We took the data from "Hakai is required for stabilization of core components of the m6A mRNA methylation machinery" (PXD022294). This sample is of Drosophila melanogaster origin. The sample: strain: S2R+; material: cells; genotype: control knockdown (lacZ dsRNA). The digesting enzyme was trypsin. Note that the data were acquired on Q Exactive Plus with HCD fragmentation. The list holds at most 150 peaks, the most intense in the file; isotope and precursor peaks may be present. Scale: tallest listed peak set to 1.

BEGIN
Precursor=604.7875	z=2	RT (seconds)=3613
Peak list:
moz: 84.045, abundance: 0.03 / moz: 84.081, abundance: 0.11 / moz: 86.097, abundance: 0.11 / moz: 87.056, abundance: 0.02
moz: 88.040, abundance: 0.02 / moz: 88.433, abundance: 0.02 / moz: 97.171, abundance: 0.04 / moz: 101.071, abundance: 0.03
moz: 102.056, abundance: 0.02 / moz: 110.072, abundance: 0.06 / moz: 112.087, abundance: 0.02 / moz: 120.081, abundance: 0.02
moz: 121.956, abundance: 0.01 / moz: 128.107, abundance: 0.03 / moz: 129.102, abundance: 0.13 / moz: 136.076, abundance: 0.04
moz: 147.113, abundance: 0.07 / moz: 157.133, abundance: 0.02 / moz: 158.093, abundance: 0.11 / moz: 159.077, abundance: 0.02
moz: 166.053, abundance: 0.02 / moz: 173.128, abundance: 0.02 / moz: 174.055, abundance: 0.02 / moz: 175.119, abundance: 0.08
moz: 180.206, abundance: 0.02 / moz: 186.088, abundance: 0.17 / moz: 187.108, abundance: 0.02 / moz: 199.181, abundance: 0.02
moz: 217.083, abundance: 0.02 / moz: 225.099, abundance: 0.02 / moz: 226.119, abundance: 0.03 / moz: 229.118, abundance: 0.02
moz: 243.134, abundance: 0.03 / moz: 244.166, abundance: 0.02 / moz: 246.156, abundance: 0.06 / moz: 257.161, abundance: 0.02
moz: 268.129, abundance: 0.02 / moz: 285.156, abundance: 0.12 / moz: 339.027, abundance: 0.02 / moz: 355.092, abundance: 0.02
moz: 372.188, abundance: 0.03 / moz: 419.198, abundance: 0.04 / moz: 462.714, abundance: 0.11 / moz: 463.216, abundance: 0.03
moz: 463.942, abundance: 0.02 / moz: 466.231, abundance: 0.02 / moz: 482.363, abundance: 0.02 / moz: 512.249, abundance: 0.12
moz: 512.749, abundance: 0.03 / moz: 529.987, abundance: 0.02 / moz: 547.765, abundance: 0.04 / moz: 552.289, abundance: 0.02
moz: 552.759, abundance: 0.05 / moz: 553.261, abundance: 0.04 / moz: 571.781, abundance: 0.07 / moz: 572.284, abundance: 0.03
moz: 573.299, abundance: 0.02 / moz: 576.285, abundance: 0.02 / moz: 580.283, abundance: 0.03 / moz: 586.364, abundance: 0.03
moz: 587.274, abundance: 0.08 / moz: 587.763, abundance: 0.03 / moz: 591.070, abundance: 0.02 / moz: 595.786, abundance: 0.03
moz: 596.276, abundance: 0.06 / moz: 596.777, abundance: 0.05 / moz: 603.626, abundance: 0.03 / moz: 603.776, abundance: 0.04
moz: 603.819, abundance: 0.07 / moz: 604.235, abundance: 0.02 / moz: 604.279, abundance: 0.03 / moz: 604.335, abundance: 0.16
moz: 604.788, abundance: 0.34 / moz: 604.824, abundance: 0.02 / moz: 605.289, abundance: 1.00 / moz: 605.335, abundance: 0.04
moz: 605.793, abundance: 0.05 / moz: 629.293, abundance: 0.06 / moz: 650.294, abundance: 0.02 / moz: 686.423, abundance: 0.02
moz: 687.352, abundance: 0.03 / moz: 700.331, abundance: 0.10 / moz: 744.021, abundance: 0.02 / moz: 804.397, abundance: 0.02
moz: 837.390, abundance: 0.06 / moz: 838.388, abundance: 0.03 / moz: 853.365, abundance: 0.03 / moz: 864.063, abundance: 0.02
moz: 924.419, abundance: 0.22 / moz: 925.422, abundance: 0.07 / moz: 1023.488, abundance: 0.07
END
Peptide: NAVSHAYTW[+31.9898]K, fairly high
Modified residues: dioxidation on W9 | Calculated monoisotopic mass: 1207.5622 Da | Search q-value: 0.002 | Taxon: Drosophila melanogaster
Matched peaks:
imm(K-NH3): 84.08
a1: 87.06
imm(H): 110.07
y1-H2O: 129.10
imm(Y): 136.08
y1: 147.11
a2: 158.09
b2: 186.09
int(VS): 187.11
int(SH): 225.10
a3: 257.16
b3-NH3: 268.13
b3: 285.16
b4: 372.19
y6^2+: 419.20
y7^2+: 462.71
y7^2+ 13C: 463.22
y3: 466.23
y8^2+: 512.25
y8^2+ 13C: 512.75
y9^2+: 547.77
a6: 552.29
b6: 580.28
p-H2O^2+: 595.79
p-NH3^2+: 596.28
p-NH3^2+ 13C: 596.78
p^2+: 604.79
y4: 629.29
y5: 700.33
y6: 837.39
y6 13C: 838.39
y7: 924.42
y7 13C: 925.42
y8: 1023.49